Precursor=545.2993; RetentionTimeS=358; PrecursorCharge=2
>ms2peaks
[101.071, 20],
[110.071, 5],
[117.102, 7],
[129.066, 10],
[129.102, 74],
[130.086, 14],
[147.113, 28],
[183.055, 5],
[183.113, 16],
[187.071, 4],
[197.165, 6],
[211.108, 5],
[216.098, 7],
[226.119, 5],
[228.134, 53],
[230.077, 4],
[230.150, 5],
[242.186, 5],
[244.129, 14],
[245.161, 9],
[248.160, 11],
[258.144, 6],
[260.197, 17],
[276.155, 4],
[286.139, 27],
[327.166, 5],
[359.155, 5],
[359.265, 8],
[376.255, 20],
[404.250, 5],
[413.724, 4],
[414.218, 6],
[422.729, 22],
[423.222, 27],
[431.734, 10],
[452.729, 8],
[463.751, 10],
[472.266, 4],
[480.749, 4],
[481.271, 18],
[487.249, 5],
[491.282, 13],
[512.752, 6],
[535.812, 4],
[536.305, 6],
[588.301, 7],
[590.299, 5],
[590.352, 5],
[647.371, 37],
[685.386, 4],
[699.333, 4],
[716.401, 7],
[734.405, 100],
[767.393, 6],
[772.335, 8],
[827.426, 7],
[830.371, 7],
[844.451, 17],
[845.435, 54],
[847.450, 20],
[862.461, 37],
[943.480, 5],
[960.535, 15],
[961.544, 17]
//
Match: GAVQSGVDKTK
Chance of being right: 99%
Molecular formula: C45H80N14O17
Calculated mass: 1088.5826 Da
Precursor error: +1.3 ppm
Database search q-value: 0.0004
Protein match: Perilipin-3 (PLIN3, O60664)
Residues: 156-166
Protein's organism: Homo sapiens
Annotation: 101.07 a2 | 129.07 b2 | 129.10 y1-H2O | 130.09 y1-NH3 | 147.11 y1 | 216.10 int(QS) | 228.13 b3 | 230.15 y2-H2O | 244.13 int(DK) | 248.16 y2 | 359.16 int(SGVD) | 376.26 y3 | 422.73 y8-H2O 2+ | 423.22 y8-NH3 2+ | 431.73 y8 2+ | 472.27 y9-H2O 2+ | 481.27 y9 2+ | 491.28 y4 | 590.35 y5 | 647.37 y6 | 734.41 y7 | 844.45 y8-H2O | 845.44 y8-NH3 | 862.46 y8 | 943.48 b10
Further peaks fit a co-eluting peptide: KLINTDKEK, 2+, precursor 544.82. Ions: 242.19 b2 | 276.16 y2 | 404.25 y3 | 685.39 b6 | 847.45 y7 | 960.54 y8

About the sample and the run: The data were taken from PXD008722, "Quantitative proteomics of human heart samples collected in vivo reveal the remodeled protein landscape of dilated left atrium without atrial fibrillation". The material is from Homo sapiens. The sample: material: right atrium biopsy; clinical group: mitral valve regurgitation; fraction: 6. Digestion of the proteins employed trypsin. Fragment spectra were generated by HCD and measured on Q Exactive.